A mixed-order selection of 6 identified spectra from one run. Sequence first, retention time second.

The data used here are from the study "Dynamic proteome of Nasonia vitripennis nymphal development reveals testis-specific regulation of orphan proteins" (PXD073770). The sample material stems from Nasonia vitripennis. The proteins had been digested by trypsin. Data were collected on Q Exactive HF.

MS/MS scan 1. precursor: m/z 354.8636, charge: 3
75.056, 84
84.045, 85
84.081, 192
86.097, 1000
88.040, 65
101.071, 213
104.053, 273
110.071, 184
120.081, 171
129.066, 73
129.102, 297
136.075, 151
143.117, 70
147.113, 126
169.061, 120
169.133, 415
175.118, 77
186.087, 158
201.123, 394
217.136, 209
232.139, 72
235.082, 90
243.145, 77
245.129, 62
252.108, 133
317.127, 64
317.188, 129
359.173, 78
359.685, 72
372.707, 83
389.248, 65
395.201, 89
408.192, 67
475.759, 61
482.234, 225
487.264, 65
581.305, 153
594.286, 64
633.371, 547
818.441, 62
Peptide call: LMGQPFNKK
Match confidence: firm, 99%
Explained peaks: 86.097 L/I immonium | 633.371 y5 | 129.102 y1-H2O | 104.053 M immonium | 101.071 Q immonium | 217.136 a2 | 84.081 K-NH3 immonium | 120.081 F immonium | 186.087 int(GQ) | 317.188 y5²⁺ | 147.113 y1 | 84.045 Q-NH3 immonium | 372.707 y6-NH3²⁺ | 243.145 int(NK) | 487.264 int(PFNK) | 389.248 y3 | 317.127 int(MGQ) | 818.441 y7 | 245.129 b2
Retention time: 23.4 min

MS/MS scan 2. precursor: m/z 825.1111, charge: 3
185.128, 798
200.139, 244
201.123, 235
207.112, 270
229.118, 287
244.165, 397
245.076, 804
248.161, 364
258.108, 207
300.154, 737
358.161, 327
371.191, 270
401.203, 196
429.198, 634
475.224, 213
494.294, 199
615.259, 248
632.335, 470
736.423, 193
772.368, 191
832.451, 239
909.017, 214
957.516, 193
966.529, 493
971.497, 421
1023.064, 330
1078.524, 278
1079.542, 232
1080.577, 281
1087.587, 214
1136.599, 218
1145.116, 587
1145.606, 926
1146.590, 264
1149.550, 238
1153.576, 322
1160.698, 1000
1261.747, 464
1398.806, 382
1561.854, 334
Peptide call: ALDEIDAAIYHTPTLIELFVTK
Match confidence: firm, 99%
Explained peaks: 1160.698 y10 | 245.076 int(DE) | 185.128 b2 | 300.154 b3 | 429.198 b4 | 1145.116 y20²⁺ | 966.529 y17²⁺ | 1261.747 y11 | 1398.806 y12 | 248.161 y2 | 1561.854 y13 | 1023.064 y18²⁺ | 358.161 int(LDE) | 229.118 int(LD) | 371.191 int(IDAA) | 201.123 int(VT) | 1136.599 y20-NH3²⁺ | 1087.587 y19²⁺ | 909.017 y16²⁺ | 258.108 int(DAA) | 494.294 y4 | 401.203 a4 | 736.423 y6 | 957.516 y17-H2O²⁺
Retention time: 89.1 min

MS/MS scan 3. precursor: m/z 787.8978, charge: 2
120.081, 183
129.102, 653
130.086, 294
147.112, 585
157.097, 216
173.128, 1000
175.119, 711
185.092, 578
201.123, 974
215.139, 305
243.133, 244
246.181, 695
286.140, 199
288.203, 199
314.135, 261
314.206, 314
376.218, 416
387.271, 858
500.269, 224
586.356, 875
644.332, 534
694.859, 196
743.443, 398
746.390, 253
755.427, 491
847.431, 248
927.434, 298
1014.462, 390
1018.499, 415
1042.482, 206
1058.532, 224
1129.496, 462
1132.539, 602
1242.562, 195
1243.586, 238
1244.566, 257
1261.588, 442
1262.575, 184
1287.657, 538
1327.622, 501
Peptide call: SIIENGNTC[Carbamidomethyl]PLTQK
Match confidence: firm, 99%
Explained peaks: 173.128 a2 | 201.123 b2 | 586.356 y5 | 129.102 y1-H2O | 1132.539 y10 | 147.112 y1 | 1261.588 y11 | 376.218 y3 | 1018.499 y9 | 314.206 b3 | 215.139 int(LT) | 130.086 y1-NH3 | 1244.566 y11-NH3 | 746.390 y6 | 847.431 y7 | 243.133 int(IE) | 1243.586 y11-H2O
Retention time: 41.3 min

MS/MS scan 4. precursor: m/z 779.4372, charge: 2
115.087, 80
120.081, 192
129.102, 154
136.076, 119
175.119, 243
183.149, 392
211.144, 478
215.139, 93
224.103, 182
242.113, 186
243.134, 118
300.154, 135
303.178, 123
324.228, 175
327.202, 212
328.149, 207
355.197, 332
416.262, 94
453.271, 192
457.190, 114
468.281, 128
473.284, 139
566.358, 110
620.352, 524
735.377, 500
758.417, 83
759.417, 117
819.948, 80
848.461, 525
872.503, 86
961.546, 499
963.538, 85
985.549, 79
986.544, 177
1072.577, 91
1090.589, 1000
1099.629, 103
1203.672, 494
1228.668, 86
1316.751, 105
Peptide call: GSPLIELIDFGIQR
Match confidence: firm, 99%
Explained peaks: 1090.589 y9 | 848.461 y7 | 620.352 y5 | 735.377 y6 | 961.546 y8 | 1203.672 y10 | 211.144 int(PL) | 183.149 int(PL-CO) | 355.197 b4 | 175.119 y1 | 327.202 a4 | 453.271 int(PLIE) | 120.081 F immonium | 242.113 b3 | 224.103 b3-H2O | 324.228 int(PLI) | 473.284 y4 | 468.281 b5 | 303.178 y2 | 243.134 int(IE) | 566.358 int(PLIEL) | 1316.751 y11 | 416.262 y3 | 215.139 int(IE-CO) | 1072.577 y9-H2O
Retention time: 88.2 min

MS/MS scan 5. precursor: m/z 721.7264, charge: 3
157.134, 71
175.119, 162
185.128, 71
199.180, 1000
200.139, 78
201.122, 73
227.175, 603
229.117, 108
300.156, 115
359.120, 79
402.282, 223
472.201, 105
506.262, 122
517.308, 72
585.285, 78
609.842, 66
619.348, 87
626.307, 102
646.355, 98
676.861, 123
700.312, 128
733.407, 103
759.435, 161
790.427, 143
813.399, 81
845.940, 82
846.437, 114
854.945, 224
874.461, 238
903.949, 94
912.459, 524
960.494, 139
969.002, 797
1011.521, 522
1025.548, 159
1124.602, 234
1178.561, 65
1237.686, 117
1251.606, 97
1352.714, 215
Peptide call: ILLDENIDLIHDIEDKVR
Match confidence: firm, 99%
Explained peaks: 199.180 a2 | 969.002 y16²⁺ | 227.175 b2 | 912.459 y15²⁺ | 1011.521 y8 | 874.461 y7 | 1124.602 y9 | 854.945 y14²⁺ | 402.282 y3 | 1352.714 y11 | 175.119 y1 | 759.435 y6 | 1025.548 y17²⁺ | 790.427 y13²⁺ | 960.494 y16-NH3²⁺ | 676.861 y11²⁺ | 506.262 y8²⁺ | 1237.686 y10 | 846.437 y14-NH3²⁺ | 229.117 int(LD) | 472.201 int(LDEN) | 733.407 y12²⁺ | 646.355 y5 | 903.949 y15-NH3²⁺ | 619.348 y10²⁺ | 845.940 y14-H2O²⁺ | 359.120 int(DEN) | 201.122 int(LD-CO) | 517.308 y4
Retention time: 81.3 min

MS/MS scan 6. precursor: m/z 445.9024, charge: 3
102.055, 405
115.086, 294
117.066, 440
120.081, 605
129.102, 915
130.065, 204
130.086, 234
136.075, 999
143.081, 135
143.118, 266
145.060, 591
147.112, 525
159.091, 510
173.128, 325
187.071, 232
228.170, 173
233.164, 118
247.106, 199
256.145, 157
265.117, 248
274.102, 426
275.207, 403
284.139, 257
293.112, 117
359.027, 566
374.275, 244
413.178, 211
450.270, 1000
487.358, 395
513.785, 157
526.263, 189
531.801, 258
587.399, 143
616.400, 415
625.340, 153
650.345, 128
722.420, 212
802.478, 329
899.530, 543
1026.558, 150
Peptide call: SGEYPWEIVKK
Match confidence: firm, 99%
Explained peaks: 450.270 y7²⁺ | 136.075 Y immonium | 129.102 y1-H2O | 145.060 b2 | 899.530 y7 | 147.112 y1 | 159.091 W immonium | 117.066 a2 | 274.102 b3 | 616.400 y5 | 102.055 E immonium | 275.207 y2 | 487.358 y4 | 802.478 y6 | 531.801 y8²⁺ | 284.139 int(PW) | 265.117 int(EY-CO) | 374.275 y3 | 130.086 y1-NH3 | 187.071 int(GE) | 413.178 int(PWE) | 526.263 int(PWEI) | 228.170 int(VK) | 256.145 int(PW-CO) | 293.112 int(EY)
Retention time: 52.8 min